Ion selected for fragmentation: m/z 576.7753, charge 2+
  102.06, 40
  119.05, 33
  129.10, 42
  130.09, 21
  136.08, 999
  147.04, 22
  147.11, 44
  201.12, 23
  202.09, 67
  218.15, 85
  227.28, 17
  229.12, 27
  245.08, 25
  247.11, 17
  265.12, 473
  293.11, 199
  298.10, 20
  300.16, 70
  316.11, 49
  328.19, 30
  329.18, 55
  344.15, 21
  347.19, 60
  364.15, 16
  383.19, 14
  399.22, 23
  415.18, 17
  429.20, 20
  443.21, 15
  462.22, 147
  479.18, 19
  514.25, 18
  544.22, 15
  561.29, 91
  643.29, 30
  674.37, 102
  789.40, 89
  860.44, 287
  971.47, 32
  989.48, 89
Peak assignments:
mz,ion
147.11,y(1) +K
218.15,y(2) +A
347.19,y(3) +E
462.22,y(4) +D
561.29,y(5) +V
674.37,y(6) +L
789.40,y(7) +D
860.44,y(8) +A
989.48,y(9) +E
293.11,b(2) +YE
364.15,b(3) +A
479.18,b(4) +D
129.10,y(1)-H2O
130.09,y(1)-NH3
201.12,y(2)-NH3
329.18,y(3)-H2O
971.47,y(9)-H2O
265.12,a(2)
229.12,internal-DL
245.08,internal-DE
298.10,internal-EAD-H2O
300.16,internal-ADL
316.11,internal-EAD
328.19,internal-DLV
344.15,internal-VDE
399.22,internal-ADLV
415.18,internal-VDEA
429.20,internal-EADL
443.21,internal-DLVD
102.06,E immonium
136.08,Y immonium
Candidates, best first:
- YEADLVDEAK, 0.99
PTMs: none; Matched intensity: 93%; Bonds covered: 9 of 9; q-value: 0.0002; Precursor neutral mass: 1151.536 Da; Specificity: one end was not made by the enzyme

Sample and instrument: Protease: trypsin. Precursors were fragmented using HCD.